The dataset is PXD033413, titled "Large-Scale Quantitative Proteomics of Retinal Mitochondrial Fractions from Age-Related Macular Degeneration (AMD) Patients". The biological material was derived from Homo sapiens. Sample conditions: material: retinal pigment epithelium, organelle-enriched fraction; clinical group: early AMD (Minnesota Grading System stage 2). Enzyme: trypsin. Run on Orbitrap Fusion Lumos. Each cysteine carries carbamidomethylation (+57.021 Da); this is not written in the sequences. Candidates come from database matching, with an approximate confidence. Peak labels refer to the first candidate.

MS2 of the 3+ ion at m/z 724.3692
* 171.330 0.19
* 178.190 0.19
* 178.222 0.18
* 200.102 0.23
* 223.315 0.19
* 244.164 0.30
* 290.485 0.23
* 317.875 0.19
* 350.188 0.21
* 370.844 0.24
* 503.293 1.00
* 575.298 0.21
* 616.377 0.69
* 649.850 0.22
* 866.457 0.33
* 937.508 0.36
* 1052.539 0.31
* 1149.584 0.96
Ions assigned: 503.293: y5+; 616.377: y6+; 937.508: y9+; 1052.539: y10+; 1149.584: y11+; 575.298: y11++; 200.102: b2+
Matches:
1) AQSLSYALTSPDASYLGSIAR: fairly high
Monoisotopic mass: 2170.0906 Da | Mass error: -2.2 ppm | Share of listed intensity explained: 60% | Bonds covered: 6 of 20 | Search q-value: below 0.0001 | From protein: Choline/ethanolamine transporter FLVCR2 (FLVCR2, Q9UPI3) | Species: Homo sapiens | Order not fixed by the main ion series: A1-Q2, S3-S10, A13-Y15, G17-R21